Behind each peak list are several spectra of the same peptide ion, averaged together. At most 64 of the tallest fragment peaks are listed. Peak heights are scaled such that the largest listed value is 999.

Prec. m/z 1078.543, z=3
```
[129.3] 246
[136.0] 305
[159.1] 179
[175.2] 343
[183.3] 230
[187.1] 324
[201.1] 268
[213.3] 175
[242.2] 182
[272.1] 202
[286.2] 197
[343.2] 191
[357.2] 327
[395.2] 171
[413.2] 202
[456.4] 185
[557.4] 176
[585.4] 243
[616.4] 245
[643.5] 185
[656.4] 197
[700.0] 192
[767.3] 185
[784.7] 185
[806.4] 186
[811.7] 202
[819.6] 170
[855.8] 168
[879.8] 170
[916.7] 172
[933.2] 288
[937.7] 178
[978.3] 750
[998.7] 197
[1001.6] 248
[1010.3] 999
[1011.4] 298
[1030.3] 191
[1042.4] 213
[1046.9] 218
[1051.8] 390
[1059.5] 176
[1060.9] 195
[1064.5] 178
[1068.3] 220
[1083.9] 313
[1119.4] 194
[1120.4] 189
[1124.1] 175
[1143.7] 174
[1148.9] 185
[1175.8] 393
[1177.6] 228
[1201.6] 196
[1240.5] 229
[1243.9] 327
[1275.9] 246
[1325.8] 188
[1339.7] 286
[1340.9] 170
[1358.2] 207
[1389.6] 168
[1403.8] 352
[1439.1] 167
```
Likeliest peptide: AGLDVEVAEIAFPGPGHGLPEGLENM[Oxidation]DLLTR
Probability: 99%
Formula: C142H225N37O47S | Theoretical neutral mass: 3232.6074 Da | Intensity explained: 35% | Order not shown by the fragments: A1-L3, P13-G14, P15-G16, H17-L19, P20-E21, G22-T30
Ions assigned:
```
[129.3] 246 unassigned
[136.0] 305 unassigned
[159.1] 179 unassigned
[175.2] 343 y1+
[183.3] 230 unassigned
[187.1] 324 unassigned
[201.1] 268 unassigned
[213.3] 175 unassigned
[242.2] 182 b3+
[272.1] 202 unassigned
[286.2] 197 unassigned
[343.2] 191 unassigned
[357.2] 327 b4+
[395.2] 171 unassigned
[413.2] 202 unassigned
[456.4] 185 b5+
[557.4] 176 a6+
[585.4] 243 b6+
[616.4] 245 unassigned
[643.5] 185 unassigned
[656.4] 197 a7+
[700.0] 192 unassigned
[767.3] 185 unassigned
[784.7] 185 unassigned
[806.4] 186 unassigned
[811.7] 202 unassigned
[819.6] 170 unassigned
[855.8] 168 y15++
[879.8] 170 unassigned
[916.7] 172 unassigned
[933.2] 288 y17++
[937.7] 178 unassigned
[978.3] 750 unassigned
[998.7] 197 unassigned
[1001.6] 248 unassigned
[1010.3] 999 y19++
[1011.4] 298 unassigned
[1030.3] 191 unassigned
[1042.4] 213 unassigned
[1046.9] 218 unassigned
[1051.8] 390 unassigned
[1059.5] 176 unassigned
[1060.9] 195 unassigned
[1064.5] 178 unassigned
[1068.3] 220 unassigned
[1083.9] 313 y20++
[1119.4] 194 y21++
[1120.4] 189 unassigned
[1124.1] 175 unassigned
[1143.7] 174 unassigned
[1148.9] 185 unassigned
[1175.8] 393 y22++
[1177.6] 228 y10+
[1201.6] 196 unassigned
[1240.5] 229 y23++
[1243.9] 327 unassigned
[1275.9] 246 y24++
[1325.8] 188 unassigned
[1339.7] 286 unassigned
[1340.9] 170 unassigned
[1358.2] 207 unassigned
[1389.6] 168 y26++
[1403.8] 352 y12+
[1439.1] 167 y27++
```

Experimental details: The sample material stems from Zea mays. The spectra were recorded with HCD fragmentation. The fragment scans are low resolution (about ±0.5 m/z).